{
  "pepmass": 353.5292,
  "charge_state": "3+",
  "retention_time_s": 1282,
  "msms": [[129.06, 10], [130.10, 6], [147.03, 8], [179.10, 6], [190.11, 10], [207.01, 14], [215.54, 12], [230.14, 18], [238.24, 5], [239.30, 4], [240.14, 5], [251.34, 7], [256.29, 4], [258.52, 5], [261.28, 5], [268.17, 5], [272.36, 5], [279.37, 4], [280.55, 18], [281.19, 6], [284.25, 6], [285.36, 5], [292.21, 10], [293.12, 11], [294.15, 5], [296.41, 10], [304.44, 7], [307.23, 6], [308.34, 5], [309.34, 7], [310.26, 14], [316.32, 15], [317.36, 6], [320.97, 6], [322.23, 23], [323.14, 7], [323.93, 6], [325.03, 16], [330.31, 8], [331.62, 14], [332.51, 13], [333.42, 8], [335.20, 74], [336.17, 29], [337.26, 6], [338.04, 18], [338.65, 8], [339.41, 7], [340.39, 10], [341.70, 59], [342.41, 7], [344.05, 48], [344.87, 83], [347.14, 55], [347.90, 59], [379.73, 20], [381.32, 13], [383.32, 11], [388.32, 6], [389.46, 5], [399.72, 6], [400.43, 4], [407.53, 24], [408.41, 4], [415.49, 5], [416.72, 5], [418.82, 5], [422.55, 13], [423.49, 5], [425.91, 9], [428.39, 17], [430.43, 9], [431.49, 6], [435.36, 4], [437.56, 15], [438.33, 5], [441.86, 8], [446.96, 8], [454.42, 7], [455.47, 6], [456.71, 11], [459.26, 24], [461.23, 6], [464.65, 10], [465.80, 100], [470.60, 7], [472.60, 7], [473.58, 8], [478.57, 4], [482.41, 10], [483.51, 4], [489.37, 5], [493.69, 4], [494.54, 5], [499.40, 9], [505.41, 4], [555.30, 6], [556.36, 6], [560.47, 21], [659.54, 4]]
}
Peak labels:
y2 322.23
y3 459.26
y4 560.47
y5 2+ 330.31
y6 2+ 379.73
y7 2+ 437.56
y8 2+ 465.80
b5 499.40
precursor-H2O 3+ 347.90
Call: KGDVVTHFR, 0.99
Modifications: none
Backbone bonds with an ion: 7 of 8
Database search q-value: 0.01
Source protein: 2-dehydropantoate 2-reductase (panE, A0A0H3KJ19)
Position in protein: 121-129
Order not shown by the fragments: F8-R9

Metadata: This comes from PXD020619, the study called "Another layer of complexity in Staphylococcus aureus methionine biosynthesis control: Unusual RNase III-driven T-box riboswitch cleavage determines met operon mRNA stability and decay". Source species: Staphylococcus aureus subsp. aureus str. Newman. The peptides come from proteins digested with trypsin. Fragmented by CID. Fragment tolerance: 0.5 m/z.